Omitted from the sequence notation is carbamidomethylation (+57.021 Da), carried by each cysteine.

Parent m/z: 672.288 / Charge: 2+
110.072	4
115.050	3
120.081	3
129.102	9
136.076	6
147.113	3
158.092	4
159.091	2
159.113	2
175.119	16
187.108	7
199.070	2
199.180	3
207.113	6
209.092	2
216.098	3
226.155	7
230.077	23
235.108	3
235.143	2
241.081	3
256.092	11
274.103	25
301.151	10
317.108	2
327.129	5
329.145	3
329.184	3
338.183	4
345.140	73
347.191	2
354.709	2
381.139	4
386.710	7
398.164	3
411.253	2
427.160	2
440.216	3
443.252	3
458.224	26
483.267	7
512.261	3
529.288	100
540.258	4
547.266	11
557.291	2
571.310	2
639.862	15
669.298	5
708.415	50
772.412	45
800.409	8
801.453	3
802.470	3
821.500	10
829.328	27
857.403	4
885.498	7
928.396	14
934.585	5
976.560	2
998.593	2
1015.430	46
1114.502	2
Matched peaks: 175.119: y1 +R | 338.183: y2 +Y | 540.258: y3 +W(ox) | 669.298: y4 +E | 829.328: y5 +C | 928.396: y6 +V | 1015.430: y7 +S | 1114.502: y8 +V | 115.050: b2 +GG | 230.077: b3 +D | 329.145: b4 +V | 158.092: y1-NH3 | 398.164: b5-H2O | 301.151: a4 | 136.076: Imm-Y | 159.091: Imm-W
Possible identities: {"GGDVSVCEW(ox)YR": 0.90}
Monoisotopic mass: 1342.5612 Da; Share of listed intensity explained: 26%; Bonds covered: 9 of 10; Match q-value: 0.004; Species: Mus musculus; Measured neutral mass: 1342.561 Da; Order not shown by the fragments: none

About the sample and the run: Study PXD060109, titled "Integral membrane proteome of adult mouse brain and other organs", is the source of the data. Sample from Mus musculus. Sample details: genotype: wild type; material: heart; extract: integral membrane fraction (carbonate-extracted); time: adult. The digestion used trypsin.